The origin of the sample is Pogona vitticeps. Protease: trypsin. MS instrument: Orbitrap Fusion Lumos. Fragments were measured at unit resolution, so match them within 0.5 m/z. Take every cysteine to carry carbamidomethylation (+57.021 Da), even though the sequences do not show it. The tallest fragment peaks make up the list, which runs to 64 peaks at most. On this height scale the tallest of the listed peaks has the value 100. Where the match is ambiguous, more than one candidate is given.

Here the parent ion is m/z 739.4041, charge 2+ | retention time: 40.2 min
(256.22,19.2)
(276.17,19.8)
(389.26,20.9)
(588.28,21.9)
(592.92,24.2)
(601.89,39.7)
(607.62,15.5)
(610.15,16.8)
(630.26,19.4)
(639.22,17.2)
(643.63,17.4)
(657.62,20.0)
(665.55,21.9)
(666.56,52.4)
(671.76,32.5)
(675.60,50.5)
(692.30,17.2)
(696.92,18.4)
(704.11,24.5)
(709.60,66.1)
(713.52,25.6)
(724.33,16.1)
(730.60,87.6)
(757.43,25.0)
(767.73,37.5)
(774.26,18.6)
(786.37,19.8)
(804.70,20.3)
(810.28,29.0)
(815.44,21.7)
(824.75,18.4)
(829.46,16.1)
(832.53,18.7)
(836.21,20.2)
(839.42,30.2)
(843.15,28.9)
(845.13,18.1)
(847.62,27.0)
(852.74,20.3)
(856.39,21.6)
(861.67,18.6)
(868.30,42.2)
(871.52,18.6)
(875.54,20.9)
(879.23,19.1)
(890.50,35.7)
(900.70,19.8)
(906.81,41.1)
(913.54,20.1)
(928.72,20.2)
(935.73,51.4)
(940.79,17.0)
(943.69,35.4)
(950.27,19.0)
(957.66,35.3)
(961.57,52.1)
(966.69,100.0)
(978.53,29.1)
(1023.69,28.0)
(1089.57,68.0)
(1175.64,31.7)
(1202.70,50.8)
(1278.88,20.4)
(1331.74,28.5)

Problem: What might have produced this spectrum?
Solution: AEFAERSVAKLEK
Certainty: 0.99
Other possibilities: -

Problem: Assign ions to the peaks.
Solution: {"276.17": "y2", "389.26": "y3", "588.28": "y5", "601.89": "b11++", "666.56": "b12++", "704.11": "y12++", "730.60": "parent-H2O++", "757.43": "y7-NH3", "890.50": "b8", "913.54": "y8-NH3", "961.57": "b9", "1089.57": "b10", "1202.70": "b11", "1331.74": "b12"}

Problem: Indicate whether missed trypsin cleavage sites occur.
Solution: Total missed: 2 (after R6 and K10).

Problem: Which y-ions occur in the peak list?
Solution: y2, y3, y5 and y12.